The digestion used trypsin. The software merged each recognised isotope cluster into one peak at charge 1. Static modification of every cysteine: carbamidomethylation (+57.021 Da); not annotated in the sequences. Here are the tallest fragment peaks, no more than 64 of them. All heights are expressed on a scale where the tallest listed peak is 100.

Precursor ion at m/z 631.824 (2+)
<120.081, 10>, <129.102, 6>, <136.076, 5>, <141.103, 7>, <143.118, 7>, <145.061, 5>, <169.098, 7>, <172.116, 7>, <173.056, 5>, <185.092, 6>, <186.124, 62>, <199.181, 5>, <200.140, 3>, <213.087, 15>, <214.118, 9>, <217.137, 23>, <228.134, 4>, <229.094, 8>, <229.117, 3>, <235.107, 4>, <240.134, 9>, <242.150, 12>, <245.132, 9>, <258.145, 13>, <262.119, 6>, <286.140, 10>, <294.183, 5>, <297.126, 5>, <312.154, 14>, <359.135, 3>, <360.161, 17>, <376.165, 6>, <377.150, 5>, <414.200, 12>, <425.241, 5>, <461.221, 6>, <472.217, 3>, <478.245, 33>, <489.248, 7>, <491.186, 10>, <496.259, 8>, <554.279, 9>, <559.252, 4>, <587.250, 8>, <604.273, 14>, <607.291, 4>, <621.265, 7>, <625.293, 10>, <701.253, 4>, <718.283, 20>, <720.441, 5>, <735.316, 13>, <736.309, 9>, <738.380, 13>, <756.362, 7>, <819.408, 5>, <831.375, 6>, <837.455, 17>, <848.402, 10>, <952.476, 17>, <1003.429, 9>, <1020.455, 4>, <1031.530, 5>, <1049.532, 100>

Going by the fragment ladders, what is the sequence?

The uncharged mass of the precursor at m/z 631.824 (2+) is 1261.633 Da.

From the C-terminus, the y series, with water plus one proton (19.018) as its origin:
y2 294.183: +275.165 = maybe F + K; order not shown
y? 496.259: +202.076 = maybe A + M, or D + S, or T + T; order not shown
y? 625.293: +129.034 = E
y? 738.380: +113.087 = L/I
y? 837.455: +99.075 = V
y? 952.476: +115.021 = D
y? 1049.532: +97.056 = P
Remainder from the last y ion to MH+: 213.11 = maybe G + R, or N + V; order not shown

Result: [213.11]PDVLE[202.076][275.165], incomplete where a mass is shown. L stands for leucine or isoleucine, which have the same mass.

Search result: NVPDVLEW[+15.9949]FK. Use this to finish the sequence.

NV weighs 213.111, for the gap of 213.11.
W[+15.9949] weighs 202.074, for the gap of 202.076.
FK weighs 275.163, for the gap of 275.165.
Calculated mass 1261.634 Da; observed 1261.633 Da.

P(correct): 90%
Ions assigned: 120.081 F immonium; 129.102 y1-H2O; 186.124 a2; 214.118 b2; 294.183 y2; 312.154 int(VPD); 425.241 int(PDVL); 478.245 y3-H2O; 496.259 y3; 554.279 int(PDVLE); 607.291 y4-H2O; 625.293 y4; 738.380 y5; 756.362 int(PDVLEW[+15.9949]); 837.455 y6; 952.476 y7; 1031.530 y8-H2O; 1049.532 y8